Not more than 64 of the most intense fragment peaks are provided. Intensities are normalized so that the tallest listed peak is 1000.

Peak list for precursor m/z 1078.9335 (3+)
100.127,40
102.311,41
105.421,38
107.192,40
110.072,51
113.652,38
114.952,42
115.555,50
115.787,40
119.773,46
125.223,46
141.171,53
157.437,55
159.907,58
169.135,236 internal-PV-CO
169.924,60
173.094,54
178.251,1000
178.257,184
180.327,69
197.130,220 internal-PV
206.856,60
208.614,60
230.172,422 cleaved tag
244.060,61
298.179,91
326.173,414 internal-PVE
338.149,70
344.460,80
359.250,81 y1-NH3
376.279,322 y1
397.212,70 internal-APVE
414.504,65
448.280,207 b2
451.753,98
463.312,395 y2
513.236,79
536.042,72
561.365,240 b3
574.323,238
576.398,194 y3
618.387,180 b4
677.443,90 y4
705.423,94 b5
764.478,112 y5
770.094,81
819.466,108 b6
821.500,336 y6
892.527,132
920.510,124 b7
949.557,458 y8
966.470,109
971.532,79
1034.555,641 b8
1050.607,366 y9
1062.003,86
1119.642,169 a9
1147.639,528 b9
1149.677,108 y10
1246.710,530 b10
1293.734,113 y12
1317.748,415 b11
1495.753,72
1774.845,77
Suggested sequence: (tmt)-AFLGSNTNLVAPVEIGEGSVTGAGSTISK(tmt)
How sure: 0.99
Mods: a TMT 6/10/11-plex tag on the N-terminus and a TMT 6/10/11-plex tag on K29 | Molecular formula: C136[13C]8H238N34[15N]2O47 | Monoisotopic mass: 3233.7549 Da | Error: +7.3 ppm | Matched intensity: 66% | Bonds covered: 20 of 28 | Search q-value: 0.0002 | Organism: Desulfitobacterium hafniense | Residues whose order the peaks leave open: A1-F2, P12-E17, G18-S19, G22-A23

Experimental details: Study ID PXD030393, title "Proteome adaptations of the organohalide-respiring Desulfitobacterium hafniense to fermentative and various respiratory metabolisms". The sample was taken from Desulfitobacterium hafniense DCB-2. Experimental condition: strain: DCB-2; material: cells; extract: OFF-Gel peptide fraction; fraction: 01. For digestion, trypsin was used. The fragmentation method was HCD, and the measurements were made on Orbitrap Fusion Lumos.